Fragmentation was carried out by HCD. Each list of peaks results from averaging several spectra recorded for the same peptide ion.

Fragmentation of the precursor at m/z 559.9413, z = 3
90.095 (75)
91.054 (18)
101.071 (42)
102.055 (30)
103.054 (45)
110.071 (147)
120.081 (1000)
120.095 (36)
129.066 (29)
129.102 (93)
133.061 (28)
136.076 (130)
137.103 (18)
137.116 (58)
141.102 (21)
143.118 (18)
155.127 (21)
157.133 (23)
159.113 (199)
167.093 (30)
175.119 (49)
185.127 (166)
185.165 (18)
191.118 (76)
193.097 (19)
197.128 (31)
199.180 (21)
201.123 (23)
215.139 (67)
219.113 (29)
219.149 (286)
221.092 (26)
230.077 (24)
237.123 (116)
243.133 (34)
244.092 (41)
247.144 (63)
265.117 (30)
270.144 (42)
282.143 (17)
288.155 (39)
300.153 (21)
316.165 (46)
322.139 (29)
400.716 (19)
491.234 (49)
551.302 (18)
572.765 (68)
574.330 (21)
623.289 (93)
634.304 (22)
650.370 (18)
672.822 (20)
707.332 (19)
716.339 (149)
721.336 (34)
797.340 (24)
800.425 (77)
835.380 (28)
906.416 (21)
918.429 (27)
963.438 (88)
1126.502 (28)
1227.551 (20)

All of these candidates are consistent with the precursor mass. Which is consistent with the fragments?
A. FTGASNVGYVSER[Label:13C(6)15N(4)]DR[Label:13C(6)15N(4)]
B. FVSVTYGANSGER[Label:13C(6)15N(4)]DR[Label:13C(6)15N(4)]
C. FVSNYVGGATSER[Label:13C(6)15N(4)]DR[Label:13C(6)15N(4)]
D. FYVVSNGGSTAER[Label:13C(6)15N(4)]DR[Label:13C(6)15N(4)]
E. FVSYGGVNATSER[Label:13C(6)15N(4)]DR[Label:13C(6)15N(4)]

B fits best.

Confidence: 99%
Fragment matches: 185.127 [y1], 300.153 [y2], 491.234 [y9^2], 572.765 [y10^2], 623.289 [y11^2], 672.822 [y12^2], 716.339 [y13^2], 247.144 [b2], 282.143 [y2-H2O], 1126.502 [y10-H2O], 1227.551 [y11-H2O], 707.332 [y13-H2O^2], 316.165 [b3-H2O], 219.149 [a2], 101.071 [internal-GA-CO], 129.066 [internal-GA], 193.097 [internal-YG-CO], 201.123 [internal-VT], 221.092 [internal-YG], 237.123 [internal-TY-CO], 265.117 [internal-TY], 270.144 [internal-SVT-H2O], 288.155 [internal-SVT], 322.139 [internal-TYG], 102.055 [immonium E], 120.081 [immonium F], 136.076 [immonium Y]